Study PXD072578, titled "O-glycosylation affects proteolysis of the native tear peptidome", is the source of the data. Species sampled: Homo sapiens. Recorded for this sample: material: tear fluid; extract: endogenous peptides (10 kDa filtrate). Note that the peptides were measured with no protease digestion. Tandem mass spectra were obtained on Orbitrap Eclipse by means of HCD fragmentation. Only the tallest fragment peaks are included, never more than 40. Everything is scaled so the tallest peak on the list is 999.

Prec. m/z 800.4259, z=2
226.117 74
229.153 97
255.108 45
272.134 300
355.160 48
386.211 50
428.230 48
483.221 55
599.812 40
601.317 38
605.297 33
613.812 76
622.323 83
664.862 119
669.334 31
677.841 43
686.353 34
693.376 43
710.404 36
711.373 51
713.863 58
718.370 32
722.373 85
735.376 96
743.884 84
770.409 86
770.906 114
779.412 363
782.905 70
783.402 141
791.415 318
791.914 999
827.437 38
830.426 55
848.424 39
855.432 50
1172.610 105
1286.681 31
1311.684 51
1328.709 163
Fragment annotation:
- y2 +PL, 229.15
- y6, 711.37
- y7 +H, 848.42
- y10 +PAR, 1172.61
- y11 +R, 1328.71
- y11(2+), 664.86
- y12(2+) +D, 722.37
- b2 +RD, 272.13
- b3 +R, 428.23
- b10(2+), 622.32
- b11(2+) +Q, 686.35
- y7-18, 830.43
- y11-17, 1311.68
- y12-17(2+), 713.86
- b2-17, 255.11
- b10-17(2+), 613.81
- b11-17(2+), 677.84
- precursor-18(2+), 791.42
- precursor-17(2+), 791.91
- int PQ, 226.12
- int PQE, 355.16
- int PQEQ, 483.22
ID: RDRPARHPQEQPL
Probability: 0.99
Other candidates: n/a
Molecular formula: C67H110N26O20
Monoisotopic mass: 1598.8390 Da
Explained intensity: 68%
Bond coverage: 7 of 12
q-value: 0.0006
Organism: Homo sapiens
Order not fixed by the main ion series: P4-R6, P8-E10, P12-L13